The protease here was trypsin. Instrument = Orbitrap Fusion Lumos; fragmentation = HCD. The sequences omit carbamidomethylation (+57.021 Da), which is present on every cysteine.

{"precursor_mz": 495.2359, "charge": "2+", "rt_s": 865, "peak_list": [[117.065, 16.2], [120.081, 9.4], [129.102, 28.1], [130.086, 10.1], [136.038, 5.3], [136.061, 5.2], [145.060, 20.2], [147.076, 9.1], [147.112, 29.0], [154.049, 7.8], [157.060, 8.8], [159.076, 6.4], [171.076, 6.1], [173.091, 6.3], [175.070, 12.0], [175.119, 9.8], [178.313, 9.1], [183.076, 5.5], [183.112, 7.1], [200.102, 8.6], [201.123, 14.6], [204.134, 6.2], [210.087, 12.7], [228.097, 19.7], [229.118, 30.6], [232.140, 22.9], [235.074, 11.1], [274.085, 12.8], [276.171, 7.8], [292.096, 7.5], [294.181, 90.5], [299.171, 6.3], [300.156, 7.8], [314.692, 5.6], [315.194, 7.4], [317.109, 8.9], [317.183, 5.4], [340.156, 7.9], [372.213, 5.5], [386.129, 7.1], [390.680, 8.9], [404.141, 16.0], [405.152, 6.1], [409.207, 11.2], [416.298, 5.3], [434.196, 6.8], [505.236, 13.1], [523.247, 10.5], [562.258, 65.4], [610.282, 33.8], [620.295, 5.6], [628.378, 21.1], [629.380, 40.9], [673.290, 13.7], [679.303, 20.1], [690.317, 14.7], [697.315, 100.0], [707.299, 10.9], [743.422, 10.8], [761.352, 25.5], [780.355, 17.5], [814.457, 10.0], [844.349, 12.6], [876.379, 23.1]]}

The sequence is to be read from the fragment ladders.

Charge 2+ and m/z 495.2359 put the neutral mass of the precursor at 988.457 Da.

For the y series, read from the C-terminus and start from water plus a proton (19.018):
y1 175.119: +156.101 = R
y2 232.140: +57.021 = G
y(n) 505.236: +273.096 = possibly C(+57.02) + L/I, or S + W
y(n) 562.258: +57.022 = G
y(n) 690.317: +128.059 = Q
y(n) 761.352: +71.035 = A
y(n) 876.379: +115.027 = D
From the final y ion to the whole peptide (MH+): 113.09 = L/I

b ladder, starting at 1.007 for a proton, read from the N-terminus:
b2 229.118: +228.111 = possibly D + L/I, or E + V, or M + P
b3 300.156: +71.038 = A

Together the steps give LDAQG[273.096]GR, with each open stretch written as its mass. I and L are not distinguished.

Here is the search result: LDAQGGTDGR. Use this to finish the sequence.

273.096 = GTD (calculated 273.096)
Its calculated mass is 988.457 Da, and the precursor gives 988.457.

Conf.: almost certain, 99%
Labelled peaks: 175.119: y1, 201.123: a2, 229.118: b2, 232.140: y2, 300.156: b3, 505.236: y5, 562.258: y6, 673.290: y7-NH3, 690.317: y7, 761.352: y8, 876.379: y9
Another precursor seems to contribute: GSM(ox)SSNDFK (2+, m/z 494.70): 145.060: b2, 147.112: y1, 292.096: b3, 294.181: y2, 409.207: y3, 523.247: y4, 610.282: y5, 697.315: y6, 844.349: y7